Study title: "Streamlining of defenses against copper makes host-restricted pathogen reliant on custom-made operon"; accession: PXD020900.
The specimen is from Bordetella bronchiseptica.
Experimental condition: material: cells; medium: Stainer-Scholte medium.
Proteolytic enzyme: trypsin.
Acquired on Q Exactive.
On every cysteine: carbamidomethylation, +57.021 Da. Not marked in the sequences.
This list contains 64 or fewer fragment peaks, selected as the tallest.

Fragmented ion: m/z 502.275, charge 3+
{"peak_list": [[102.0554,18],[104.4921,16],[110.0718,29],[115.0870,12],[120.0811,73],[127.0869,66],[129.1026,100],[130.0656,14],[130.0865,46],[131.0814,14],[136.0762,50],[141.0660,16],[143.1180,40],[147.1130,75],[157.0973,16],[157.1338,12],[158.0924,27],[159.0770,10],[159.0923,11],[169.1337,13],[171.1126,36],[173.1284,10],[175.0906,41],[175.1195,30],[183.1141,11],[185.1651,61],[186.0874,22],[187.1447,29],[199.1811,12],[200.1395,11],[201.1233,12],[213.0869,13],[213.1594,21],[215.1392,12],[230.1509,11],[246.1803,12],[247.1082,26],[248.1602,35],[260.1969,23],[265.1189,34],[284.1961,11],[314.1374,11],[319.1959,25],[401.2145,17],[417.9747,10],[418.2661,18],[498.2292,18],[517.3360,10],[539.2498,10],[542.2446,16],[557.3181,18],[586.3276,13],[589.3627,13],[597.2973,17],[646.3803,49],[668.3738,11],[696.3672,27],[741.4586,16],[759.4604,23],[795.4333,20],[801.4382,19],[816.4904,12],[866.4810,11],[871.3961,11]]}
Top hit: EYVPRDEVVVATK
ID confidence: probable
Chemical formula: C67H109N17O22; Calculated monoisotopic mass: 1503.7933 Da; Intensity explained: 34%; Bond coverage: 6 of 12; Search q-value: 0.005; Source protein: Oxidoreductase, aldo/keto reductase family protein (L490_2923, A0ABR4RB61); Protein positions: 76-88; Protein's organism: Bordetella bronchiseptica; Residues the ladder does not order: E1-V3, P4-V8
Matched peaks: 102.06 a1; 129.10 y1-H2O; 130.09 y1-NH3; 136.08 Imm-Y; 147.11 y1; 201.12 y4-NH3++; 230.15 y2-H2O; 248.16 y2; 265.12 a2; 319.20 y3; 418.27 y4; 498.23 int PRDE; 517.34 y5; 557.32 y10++; 597.30 int PRDEV; 696.37 int PRDEVV; 871.40 b7-H2O